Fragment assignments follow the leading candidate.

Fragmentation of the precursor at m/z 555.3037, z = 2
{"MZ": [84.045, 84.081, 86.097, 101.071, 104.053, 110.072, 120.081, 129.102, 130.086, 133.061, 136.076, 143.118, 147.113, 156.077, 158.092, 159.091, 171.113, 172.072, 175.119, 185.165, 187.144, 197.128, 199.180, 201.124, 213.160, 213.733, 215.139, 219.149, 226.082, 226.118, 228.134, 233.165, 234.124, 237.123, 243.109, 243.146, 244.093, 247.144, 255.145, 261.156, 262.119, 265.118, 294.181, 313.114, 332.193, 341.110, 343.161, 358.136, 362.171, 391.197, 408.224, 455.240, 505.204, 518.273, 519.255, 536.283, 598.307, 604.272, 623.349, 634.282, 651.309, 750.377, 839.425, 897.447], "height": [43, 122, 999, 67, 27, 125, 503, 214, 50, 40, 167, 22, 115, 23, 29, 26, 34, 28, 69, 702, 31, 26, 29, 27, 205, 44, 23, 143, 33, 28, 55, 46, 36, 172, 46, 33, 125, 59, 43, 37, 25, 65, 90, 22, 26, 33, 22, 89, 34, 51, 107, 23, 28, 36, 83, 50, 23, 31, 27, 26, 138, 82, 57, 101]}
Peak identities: 147.113 (y1 +K), 294.181 (y2 +F), 408.224 (y3 +N), 536.283 (y4 +Q), 651.309 (y5 +D), 750.377 (y6 +V), 897.447 (y7 +F), 213.160 (b2 +VI), 129.102 (y1-H2O), 130.086 (y1-NH3), 391.197 (y3-NH3), 518.273 (y4-H2O), 519.255 (y4-NH3), 634.282 (y5-NH3), 185.165 (a2), 219.149 (internal-FV-CO), 234.124 (internal-NF-CO), 243.109 (internal-QN), 244.093 (internal-DQ), 247.144 (internal-FV), 262.119 (internal-NF), 343.161 (internal-VDQ), 358.136 (internal-DQN), 362.171 (internal-FVD), 505.204 (internal-DQNF), 84.045 (Q-NH3 immonium), 84.081 (K-NH3 immonium), 86.097 (L/I immonium), 101.071 (Q immonium), 120.081 (F immonium)
Proposed peptides:
#1 VIFVDQNFK (0.99)
PTMs: none
Formula: C53H80N12O14
Error: +1.0 ppm
Intensity explained: 74%
Protein's organism: Staphylococcus aureus
Observed mass: 1108.593 Da
Residues whose order the peaks leave open: V1-I2

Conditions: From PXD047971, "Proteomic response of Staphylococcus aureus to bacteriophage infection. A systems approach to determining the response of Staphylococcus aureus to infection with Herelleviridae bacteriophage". The sample under study is from Staphylococcus aureus. Sample conditions: strain: SA191REV (sequence type 239); material: cells; medium: LB. The peptides come from proteins digested with trypsin. Acquired on Q Exactive HF.